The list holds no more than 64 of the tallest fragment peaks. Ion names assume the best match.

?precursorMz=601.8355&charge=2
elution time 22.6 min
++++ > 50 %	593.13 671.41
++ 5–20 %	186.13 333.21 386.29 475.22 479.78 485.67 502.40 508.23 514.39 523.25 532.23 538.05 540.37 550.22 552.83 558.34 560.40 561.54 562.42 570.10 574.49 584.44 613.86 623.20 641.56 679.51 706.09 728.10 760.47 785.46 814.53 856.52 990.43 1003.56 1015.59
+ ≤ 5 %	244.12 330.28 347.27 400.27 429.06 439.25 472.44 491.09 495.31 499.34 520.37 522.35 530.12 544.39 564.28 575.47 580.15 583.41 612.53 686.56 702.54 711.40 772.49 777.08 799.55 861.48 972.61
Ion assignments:
y5 475.22
y6 574.49
y7 671.41
y8 799.55
y9 856.52
y10 1003.56
y10^2 502.40
b3 347.27
b5 532.23
b8 785.46
b3-NH3 330.28
b7-NH3 711.40
p-H2O^2 593.13
y6 iso1 575.47
Rank 1: QAFGKPVGTAAR (very strong)
Formula: C53H87N17O15
Calculated mass: 1201.6568 Da
Mass error: -0.3 ppm
Intensity explained: 46%
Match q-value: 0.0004
Measured neutral mass: 1201.656 Da
Order not fixed by the main ion series: Q1-A2, T9-R12

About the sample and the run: The sample: run type: fraction series; organism: Candidatus Nanohaloarchaeum antarcticus with Halorubrum lacusprofundi (enrichment co-culture); material: cells (whole cell protein extract); extract: SDS-PAGE gel slice, in-gel trypsin digest; fraction: gel slice 95-175 kDa. Protease: trypsin. Instrument = Orbitrap Fusion Lumos. Low-resolution MS/MS; allow 0.5 m/z on fragment masses.